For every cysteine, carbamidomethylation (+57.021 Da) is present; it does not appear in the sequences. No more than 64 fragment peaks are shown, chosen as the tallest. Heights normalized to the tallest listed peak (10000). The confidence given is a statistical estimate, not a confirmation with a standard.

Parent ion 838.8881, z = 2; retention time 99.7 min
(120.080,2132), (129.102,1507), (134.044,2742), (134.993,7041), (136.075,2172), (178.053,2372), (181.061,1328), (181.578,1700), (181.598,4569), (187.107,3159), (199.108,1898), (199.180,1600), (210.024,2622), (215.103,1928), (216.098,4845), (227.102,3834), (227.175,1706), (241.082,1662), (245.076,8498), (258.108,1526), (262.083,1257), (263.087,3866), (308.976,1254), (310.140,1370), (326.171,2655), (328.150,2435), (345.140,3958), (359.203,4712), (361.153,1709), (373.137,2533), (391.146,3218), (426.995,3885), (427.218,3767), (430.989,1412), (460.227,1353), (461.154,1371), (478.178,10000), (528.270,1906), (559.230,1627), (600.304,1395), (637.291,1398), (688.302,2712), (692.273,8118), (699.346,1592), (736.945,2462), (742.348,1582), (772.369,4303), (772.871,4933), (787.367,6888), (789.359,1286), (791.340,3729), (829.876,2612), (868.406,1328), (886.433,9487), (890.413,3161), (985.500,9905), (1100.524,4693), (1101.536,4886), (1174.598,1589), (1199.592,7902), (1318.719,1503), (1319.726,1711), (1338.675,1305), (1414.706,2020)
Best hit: TPEVTCVVVDVSQED (0.99)
Mods: only the fixed ones
Chemical formula: C69H113N17O29S
Monoisotopic mass: 1675.7611 Da
Mass error: +0.3 ppm
Explained intensity: 65%
Bond coverage: 13 of 14
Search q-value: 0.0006
Observed mass: 1675.762 Da
Termini: one end was not made by the enzyme
Ions assigned:
m/z 134.04: y1
m/z 187.11: int VS
m/z 199.11: b2
m/z 215.10: int VD
m/z 216.10: int SQ
m/z 227.10: int PE
m/z 245.08: y2-H2O
m/z 258.11: int QE
m/z 262.08: int TC
m/z 263.09: y2
m/z 310.14: b3-H2O
m/z 326.17: int PEV
m/z 328.15: b3
m/z 345.14: int SQE
m/z 361.15: int VTC
m/z 373.14: y3-H2O
m/z 391.15: y3
m/z 427.22: b4
m/z 461.15: y4-NH3
m/z 478.18: y4
m/z 528.27: b5
m/z 559.23: y5-H2O
m/z 688.30: b6
m/z 692.27: y6
m/z 787.37: b7
m/z 791.34: y7
m/z 829.88: prec-H2O++
m/z 886.43: b8
m/z 890.41: y8
m/z 985.50: b9
m/z 1100.52: b10
m/z 1101.54: b10 13C
m/z 1199.59: b11

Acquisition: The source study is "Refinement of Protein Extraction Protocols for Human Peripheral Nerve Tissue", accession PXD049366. The sample is from Homo sapiens. The sample: material: sural nerve tissue, fresh frozen; extract: RIPA buffer then 8 M urea, Bullet Blender; dose: 600 µg tissue. For digestion, trypsin was used. Setup: Orbitrap Eclipse, HCD.